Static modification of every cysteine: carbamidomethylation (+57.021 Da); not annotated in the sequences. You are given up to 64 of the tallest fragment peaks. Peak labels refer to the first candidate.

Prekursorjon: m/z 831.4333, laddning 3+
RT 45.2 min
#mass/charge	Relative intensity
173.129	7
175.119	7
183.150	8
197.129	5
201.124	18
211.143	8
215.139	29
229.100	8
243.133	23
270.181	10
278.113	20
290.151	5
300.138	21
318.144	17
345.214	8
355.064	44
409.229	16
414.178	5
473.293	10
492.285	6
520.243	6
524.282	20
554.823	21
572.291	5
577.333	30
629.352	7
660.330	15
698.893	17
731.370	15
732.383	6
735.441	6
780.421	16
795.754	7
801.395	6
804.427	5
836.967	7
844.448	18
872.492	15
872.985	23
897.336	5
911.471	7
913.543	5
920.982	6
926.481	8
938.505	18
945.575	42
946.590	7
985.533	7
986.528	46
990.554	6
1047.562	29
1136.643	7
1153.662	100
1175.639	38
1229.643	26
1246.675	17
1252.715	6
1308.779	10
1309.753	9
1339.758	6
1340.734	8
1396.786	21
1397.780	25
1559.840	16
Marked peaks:
y1 +R: 175.119
y3 +PH: 409.229
y5 +HN: 660.330
y6 +A: 731.370
y7 +L: 844.448
y10 +PVL: 1153.662
y10²⁺: 577.333
y11 +V: 1252.715
y12 +S: 1339.758
y13 +G: 1396.786
y13²⁺: 698.893
y14 +Y: 1559.840
y14²⁺: 780.421
y15²⁺ +L: 836.967
y16²⁺ +A: 872.492
y18²⁺ +PM: 986.528
b2 +EL: 243.133
b4 +YN: 520.243
y10-NH3: 1136.643
a2: 215.139
int(VP): 197.129
int(PM): 229.100
int(YN): 278.113
int(PMA): 300.138
int(NPMA): 414.178
y13 M+1: 1397.780
Proposed peptide: ELYNPMALYGSVPVLLAHNPHR via the M+1 peak, 85% or ELYN(+0.98)PMALYGSVPVLLAHNPHR, 5%
A deamidated peptide is hard to tell from a heavier isotope of the unmodified one.
Formula: C114H175N31O30S
Monoisotopic mass: 2490.2842 Da
Matched intensity: 50%
Protein match: Neutral alpha-glucosidase AB (GANAB, Q14697)
Position in protein: 288-309
Organism: Homo sapiens
Probably co-isolated: GLVFAGGASGLQIFPTK, charge 2, m/z 831.96; its peaks: b3 270.181, y3 345.214, y4 492.285, y9 990.554, y12 1175.639, y13 1246.675

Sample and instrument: In terms of species, the sample is from Homo sapiens. Fragmentation mode: HCD.